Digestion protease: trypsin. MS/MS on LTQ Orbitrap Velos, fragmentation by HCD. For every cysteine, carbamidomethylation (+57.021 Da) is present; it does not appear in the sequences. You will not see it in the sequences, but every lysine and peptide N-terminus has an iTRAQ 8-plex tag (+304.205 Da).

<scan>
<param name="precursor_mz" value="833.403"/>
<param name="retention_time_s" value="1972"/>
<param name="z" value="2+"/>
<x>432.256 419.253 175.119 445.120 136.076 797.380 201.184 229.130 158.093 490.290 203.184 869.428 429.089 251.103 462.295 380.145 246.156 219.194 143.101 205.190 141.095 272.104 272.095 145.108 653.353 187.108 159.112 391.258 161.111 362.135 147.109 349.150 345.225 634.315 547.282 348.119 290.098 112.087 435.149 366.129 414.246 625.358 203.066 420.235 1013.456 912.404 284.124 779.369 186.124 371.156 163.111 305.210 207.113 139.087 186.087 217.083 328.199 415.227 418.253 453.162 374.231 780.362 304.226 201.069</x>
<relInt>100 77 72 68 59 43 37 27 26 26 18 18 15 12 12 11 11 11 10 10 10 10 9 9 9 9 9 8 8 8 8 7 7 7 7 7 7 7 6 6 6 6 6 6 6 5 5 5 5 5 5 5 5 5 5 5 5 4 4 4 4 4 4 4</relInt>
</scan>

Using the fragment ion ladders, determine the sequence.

Precursor record: m/z 833.403 | charge 2+ | neutral mass 1664.791 Da.

y-ion series, C-terminus onward, starting at 19.018 (water plus a proton):
y1 175.119: +156.101 = R
y2 246.156: +71.037 = A
y3 345.225: +99.069 = V
y4 432.256: +87.031 = S
y5 547.282: +115.026 = D
y6 634.315: +87.033 = S
y7 797.380: +163.065 = Y
y8 912.404: +115.024 = D
y9 1013.456: +101.052 = T
Subtract the last y ion from the whole peptide (MH+): 652.34 = a stretch of undetermined residues

b series | from N-terminus | start H+ (1.007):
b1 419.253: +418.246 = N with the terminal +304.21
b2 490.290: +71.037 = A
b3 653.353: +163.063 = Y
b5 869.428: +216.075 = a gap (could be D + T, or E + S, in either order)

For the matched peptide, NAYTDYSDSVAR, the calculated mass is 1664.795 Da.

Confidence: 0.99
Assignments:
112.087: imm(R-NH3)
136.076: imm(Y)
158.093: y1-NH3
159.112: int(SV-CO)
175.119: y1
187.108: int(SV)
203.066: int(SD)
217.083: int(TD)
229.130: y2-NH3
246.156: y2
251.103: int(YS)
290.098: int(SDS)
305.210: cleaved tag
328.199: y3-NH3
345.225: y3
348.119: int(DYS-H2O)
362.135: int(YTD-H2O)
366.129: int(DYS)
380.145: int(YTD)
391.258: a1
414.246: y4-H2O
415.227: y4-NH3
419.253: b1
432.256: y4
453.162: int(YSDS)
462.295: a2
490.290: b2
547.282: y5
625.358: a3
634.315: y6
653.353: b3
779.369: y7-H2O
780.362: y7-H2O isotope
797.380: y7
869.428: b5
912.404: y8
1013.456: y9